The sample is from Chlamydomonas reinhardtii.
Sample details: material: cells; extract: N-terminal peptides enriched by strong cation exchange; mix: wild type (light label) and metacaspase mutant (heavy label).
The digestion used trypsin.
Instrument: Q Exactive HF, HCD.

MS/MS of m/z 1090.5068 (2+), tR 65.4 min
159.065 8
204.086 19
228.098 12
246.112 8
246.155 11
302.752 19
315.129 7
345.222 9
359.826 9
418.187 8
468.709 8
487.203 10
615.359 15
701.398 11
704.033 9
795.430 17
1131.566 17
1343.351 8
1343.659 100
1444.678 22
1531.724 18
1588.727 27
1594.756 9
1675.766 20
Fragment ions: 246.155 (y(2)), 345.222 (y(3)), 615.359 (y(6)), 1131.566 (y(12)), 1343.659 (y(14)), 1444.678 (y(15)), 1531.724 (y(16)), 1588.727 (y(17)), 1675.766 (y(18)), 246.112 (b(3)), 228.098 (b(3)-H2O), 487.203 (b(6)-H2O)
Best hit: SSAASTSGSTPDSASAAEQAAVAR
Certainty: fairly high, 90%
Theoretical neutral mass: 2178.9989 Da
Error: +0.1 ppm
Explained intensity: 67%
Bond coverage: 10 of 23
Source protein: Helicase-associated domain-containing protein (CHLRE_16g650350v5, A8J9I2)
Residues: 268-291
Organism: Chlamydomonas reinhardtii